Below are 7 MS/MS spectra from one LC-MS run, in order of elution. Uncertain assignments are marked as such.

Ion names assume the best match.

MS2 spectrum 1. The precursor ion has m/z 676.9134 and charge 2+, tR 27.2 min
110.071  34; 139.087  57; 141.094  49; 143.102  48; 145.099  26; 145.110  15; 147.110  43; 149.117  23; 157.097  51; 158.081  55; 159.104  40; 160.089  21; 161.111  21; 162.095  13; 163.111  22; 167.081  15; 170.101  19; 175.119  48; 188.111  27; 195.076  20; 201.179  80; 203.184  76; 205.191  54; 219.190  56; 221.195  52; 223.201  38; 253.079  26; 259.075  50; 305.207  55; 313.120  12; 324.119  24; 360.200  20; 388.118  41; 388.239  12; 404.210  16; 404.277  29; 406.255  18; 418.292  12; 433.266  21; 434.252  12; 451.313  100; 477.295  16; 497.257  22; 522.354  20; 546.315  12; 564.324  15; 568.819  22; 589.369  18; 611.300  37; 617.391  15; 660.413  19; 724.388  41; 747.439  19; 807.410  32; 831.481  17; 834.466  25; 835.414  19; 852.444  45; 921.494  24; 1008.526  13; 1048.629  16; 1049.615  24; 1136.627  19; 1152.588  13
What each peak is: none made
Assignment: unidentified
Measured neutral mass: 1351.812 Da

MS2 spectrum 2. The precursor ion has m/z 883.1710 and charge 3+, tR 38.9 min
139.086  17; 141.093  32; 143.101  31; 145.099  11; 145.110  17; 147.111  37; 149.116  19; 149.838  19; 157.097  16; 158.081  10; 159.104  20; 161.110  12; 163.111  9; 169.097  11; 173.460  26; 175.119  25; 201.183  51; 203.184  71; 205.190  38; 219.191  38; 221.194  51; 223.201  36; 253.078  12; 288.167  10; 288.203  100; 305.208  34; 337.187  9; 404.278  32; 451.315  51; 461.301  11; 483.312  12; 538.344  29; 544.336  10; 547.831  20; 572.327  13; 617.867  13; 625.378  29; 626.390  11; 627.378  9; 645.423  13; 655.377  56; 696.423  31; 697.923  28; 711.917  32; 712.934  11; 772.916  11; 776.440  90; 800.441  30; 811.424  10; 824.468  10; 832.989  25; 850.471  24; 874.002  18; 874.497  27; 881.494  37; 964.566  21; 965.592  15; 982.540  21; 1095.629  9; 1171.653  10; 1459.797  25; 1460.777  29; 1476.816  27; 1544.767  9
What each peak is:
- 451.315: y1
- 538.344: y2
- 625.378: y3
- 824.468: y5
- 881.494: y6
- 982.540: y7
- 1095.629: y8
- 404.278: b1
- 483.312: b3++
- 547.831: b4++
- 655.377: b7++
- 711.917: b8++
- 776.440: b9++
- 832.989: b10++
- 617.867: b6-H2O++
- 874.497: b11-H2O++
- 305.208: intact tag
Assignment: [iTRAQ8plex]-VK[iTRAQ8plex]EEGTGLELTGQASSK[iTRAQ8plex] picked at isotope +1, probability 0.99
Modified residues: an iTRAQ 8-plex tag on the N-terminus, an iTRAQ 8-plex tag on K2 and an iTRAQ 8-plex tag on K17 | Monoisotopic mass: 2645.5004 Da | Bond coverage: 12 of 16 | Measured neutral mass: 2646.491 Da (M+1 peak)

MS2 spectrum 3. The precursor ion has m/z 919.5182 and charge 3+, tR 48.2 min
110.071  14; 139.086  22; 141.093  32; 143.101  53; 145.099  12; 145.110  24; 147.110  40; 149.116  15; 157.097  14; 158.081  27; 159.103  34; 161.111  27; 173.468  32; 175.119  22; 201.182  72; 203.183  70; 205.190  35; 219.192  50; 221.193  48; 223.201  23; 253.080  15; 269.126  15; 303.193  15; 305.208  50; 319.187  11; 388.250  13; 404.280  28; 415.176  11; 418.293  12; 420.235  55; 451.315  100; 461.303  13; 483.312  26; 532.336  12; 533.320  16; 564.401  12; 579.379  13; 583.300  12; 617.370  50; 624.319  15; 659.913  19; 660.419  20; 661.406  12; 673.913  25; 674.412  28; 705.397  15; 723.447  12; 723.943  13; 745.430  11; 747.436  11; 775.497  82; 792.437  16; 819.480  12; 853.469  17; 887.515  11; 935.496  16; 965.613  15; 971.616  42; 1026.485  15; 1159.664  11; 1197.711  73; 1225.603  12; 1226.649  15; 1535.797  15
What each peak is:
- 451.315: y1
- 564.401: y2
- 853.469: y4
- 420.235: b1
- 533.320: b2
- 965.613: b3
- 483.312: b3++
- 617.370: b6++
- 673.913: b7++
- 723.447: b8++
- 305.208: intact tag
- 674.412: b7++ 13C
- 723.943: b8++ 13C
Assignment: [iTRAQ8plex]-DLK[iTRAQ8plex]PGNLVVNEDC[Carbamidomethyl]ELK[iTRAQ8plex] picked at isotope +1, probability 0.95
Modified residues: an iTRAQ 8-plex tag on the N-terminus, an iTRAQ 8-plex tag on K3, carbamidomethylation on C13 and an iTRAQ 8-plex tag on K16 | Monoisotopic mass: 2754.5354 Da | Bond coverage: 9 of 15 | Measured neutral mass: 2755.533 Da (M+1 peak)

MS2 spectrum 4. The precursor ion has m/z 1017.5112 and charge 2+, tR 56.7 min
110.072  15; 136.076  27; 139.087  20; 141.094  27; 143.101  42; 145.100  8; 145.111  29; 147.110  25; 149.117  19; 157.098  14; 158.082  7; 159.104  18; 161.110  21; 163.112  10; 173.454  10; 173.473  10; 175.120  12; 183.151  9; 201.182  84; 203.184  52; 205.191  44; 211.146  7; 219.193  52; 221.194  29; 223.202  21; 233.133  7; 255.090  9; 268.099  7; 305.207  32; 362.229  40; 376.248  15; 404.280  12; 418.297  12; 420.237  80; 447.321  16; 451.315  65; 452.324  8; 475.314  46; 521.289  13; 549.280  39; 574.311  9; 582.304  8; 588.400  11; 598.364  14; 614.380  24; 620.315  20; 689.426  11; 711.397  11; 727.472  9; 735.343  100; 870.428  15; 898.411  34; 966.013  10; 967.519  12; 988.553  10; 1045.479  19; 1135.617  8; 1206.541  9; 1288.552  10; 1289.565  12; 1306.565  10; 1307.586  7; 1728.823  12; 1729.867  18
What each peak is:
- 451.315: y1
- 614.380: y2
- 727.472: y3
- 988.553: y5
- 1135.617: y6
- 420.237: b1
- 549.280: b2
- 620.315: b3
- 735.343: b4
- 898.411: b5
- 1045.479: b6
- 1306.565: b8
- 1288.552: b8-H2O
- 521.289: a2
- 136.076: imm Y
- 1289.565: b8-H2O 13C
Assignment: [iTRAQ8plex]-DEADYFC[Carbamidomethyl]TLYK[iTRAQ8plex] picked at isotope +1, probability 0.99
Modified residues: an iTRAQ 8-plex tag on the N-terminus, carbamidomethylation on C7 and an iTRAQ 8-plex tag on K11 | Monoisotopic mass: 2032.0073 Da | Bond coverage: 9 of 10 | Measured neutral mass: 2033.008 Da (M+1 peak)

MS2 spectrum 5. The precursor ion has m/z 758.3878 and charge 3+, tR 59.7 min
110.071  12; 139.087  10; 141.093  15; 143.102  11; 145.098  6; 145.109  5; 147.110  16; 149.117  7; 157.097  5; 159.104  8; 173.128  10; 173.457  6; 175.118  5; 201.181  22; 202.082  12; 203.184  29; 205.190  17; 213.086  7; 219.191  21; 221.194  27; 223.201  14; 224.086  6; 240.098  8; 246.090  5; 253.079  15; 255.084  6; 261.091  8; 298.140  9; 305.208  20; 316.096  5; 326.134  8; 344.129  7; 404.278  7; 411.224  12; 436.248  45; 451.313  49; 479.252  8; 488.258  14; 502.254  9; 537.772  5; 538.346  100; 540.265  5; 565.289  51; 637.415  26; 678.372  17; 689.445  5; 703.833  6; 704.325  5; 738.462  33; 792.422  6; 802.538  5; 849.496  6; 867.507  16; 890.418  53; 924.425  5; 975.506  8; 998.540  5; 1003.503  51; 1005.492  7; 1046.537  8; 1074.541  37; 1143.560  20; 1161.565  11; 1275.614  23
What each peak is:
- 451.313: y1
- 538.346: y2
- 637.415: y3
- 738.462: y4
- 867.507: y5
- 998.540: y6
- 436.248: b1
- 565.289: b2
- 678.372: b3
- 890.418: b5
- 1003.503: b6
- 1074.541: b7
- 1161.565: b8
- 1275.614: b9
- 849.496: y5-H2O
- 1143.560: b8-H2O
- 975.506: a6
- 1046.537: a7
- 202.082: internal SN
- 246.090: internal NM
- 326.134: internal ID[Dehydrated]D
Assignment: [iTRAQ8plex]-MEID[Dehydrated]DLASNMETVSK[iTRAQ8plex], probability 0.45 or [iTRAQ8plex]-MEIDD[Dehydrated]LASNMETVSK[iTRAQ8plex], probability 0.45
Same sequence; the site is what is uncertain.
Measured neutral mass: 2272.142 Da

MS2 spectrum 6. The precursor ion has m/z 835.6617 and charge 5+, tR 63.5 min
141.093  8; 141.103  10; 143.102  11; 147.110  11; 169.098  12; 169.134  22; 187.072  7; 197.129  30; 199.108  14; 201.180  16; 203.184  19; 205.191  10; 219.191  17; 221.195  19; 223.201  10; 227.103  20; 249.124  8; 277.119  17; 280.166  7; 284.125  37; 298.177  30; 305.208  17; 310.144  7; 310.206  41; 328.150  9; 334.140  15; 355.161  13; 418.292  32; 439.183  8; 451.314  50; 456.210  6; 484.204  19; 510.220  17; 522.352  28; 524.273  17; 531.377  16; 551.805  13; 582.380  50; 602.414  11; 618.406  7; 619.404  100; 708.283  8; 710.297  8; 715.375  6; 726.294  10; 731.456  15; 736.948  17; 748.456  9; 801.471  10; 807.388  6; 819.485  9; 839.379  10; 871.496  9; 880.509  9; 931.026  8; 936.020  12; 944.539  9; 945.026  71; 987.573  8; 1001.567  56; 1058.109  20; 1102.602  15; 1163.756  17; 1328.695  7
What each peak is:
- 451.314: y1
- 522.352: y2
- 619.404: y3
- 310.206: y3++
- 748.456: y4
- 819.485: y5
- 1102.602: y8
- 551.805: y8++
- 1328.695: y10
- 715.375: y11++
- 418.292: b1
- 531.377: b2
- 602.414: b3
- 731.456: b4
- 1163.756: b5
- 582.380: b5++
- 736.948: b8++
- 801.471: b9++
- 880.509: b11++
- 945.026: b12++
- 1001.567: b13++
- 1058.109: b14++
- 871.496: b11-H2O++
- 936.020: b12-H2O++
- 141.103: internal PA-CO
- 169.098: internal PA
- 169.134: internal VP-CO
- 187.072: internal EG
- 197.129: internal VP
- 199.108: internal TP
- 227.103: internal PE
- 249.124: internal FE-CO
- 277.119: internal FE
- 280.166: internal PVT-H2O
- 284.125: internal PAD
- 298.177: internal PVT
- 328.150: internal TPE
- 334.140: internal FEG
- 355.161: internal PADA
- 439.183: internal PPDE
- 484.204: internal PADAE
- 510.220: internal PPDEA
- 524.273: internal PVTPE
Assignment: [iTRAQ8plex]-LLAEK[iTRAQ8plex]PPDEASELIFEGVPVTPEPADAEPAK[iTRAQ8plex] picked at isotope +2, probability 0.99
Modified residues: an iTRAQ 8-plex tag on the N-terminus, an iTRAQ 8-plex tag on K5 and an iTRAQ 8-plex tag on K31 | Monoisotopic mass: 4171.2708 Da | Bond coverage: 19 of 30 | Measured neutral mass: 4173.272 Da (M+2 peak)

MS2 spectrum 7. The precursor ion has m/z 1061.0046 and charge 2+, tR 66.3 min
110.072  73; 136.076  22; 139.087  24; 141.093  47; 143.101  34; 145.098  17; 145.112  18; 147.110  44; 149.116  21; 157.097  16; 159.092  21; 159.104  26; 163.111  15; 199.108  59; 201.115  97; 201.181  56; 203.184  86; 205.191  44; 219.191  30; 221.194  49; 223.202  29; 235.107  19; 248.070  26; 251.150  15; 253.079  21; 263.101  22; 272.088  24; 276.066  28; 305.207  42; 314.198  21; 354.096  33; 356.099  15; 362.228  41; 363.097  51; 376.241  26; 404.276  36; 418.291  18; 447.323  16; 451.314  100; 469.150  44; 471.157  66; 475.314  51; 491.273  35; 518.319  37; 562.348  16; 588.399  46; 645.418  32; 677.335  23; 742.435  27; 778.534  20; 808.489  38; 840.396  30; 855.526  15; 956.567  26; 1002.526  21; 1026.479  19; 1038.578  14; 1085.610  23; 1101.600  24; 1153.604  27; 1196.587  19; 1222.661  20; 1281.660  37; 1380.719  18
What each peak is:
- 362.228: b1
- 475.314: b2
- 588.399: b3
- 645.418: b4
- 808.489: b5
- 1038.578: b7
- 1153.604: b8
- 1281.660: b9
- 1380.719: b10
- 263.101: y2-NH3
- 447.323: a2
- 136.076: imm Y
Assignment: [iTRAQ8plex]-GILGYTEDQVVSC[Carbamidomethyl]DFN, probability 0.99
Modified residues: an iTRAQ 8-plex tag on the N-terminus and carbamidomethylation on C13 | Monoisotopic mass: 2120.0039 Da | Bond coverage: 9 of 15 | Measured neutral mass: 2119.995 Da

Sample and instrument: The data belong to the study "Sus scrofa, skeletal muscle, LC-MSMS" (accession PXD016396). The sample is from Sus scrofa domesticus. Weaned piglets were fed a control diet (1.31% lysine), a lysine-deficient diet (0.83%), or a lysine-deficient diet followed by rescue with the control level, to test whether satellite cells and the mTORC1 pathway mediate lysine-driven muscle growth. Longissimus dorsi muscle from day 28 was analysed by 8-plex iTRAQ proteomics, with the three diet groups multiplexed in each run. Experimental condition: run type: fraction series; strain: Duroc x Landrace x Large White crossbred; material: longissimus dorsi skeletal muscle; multiplexed diets: control (1.31% lysine), lysine deficiency (0.83% lysine), lysine rescue, pooled reference; fraction: 10. Proteolytic enzyme: trypsin. MS instrument: Orbitrap Fusion | fragmentation: HCD.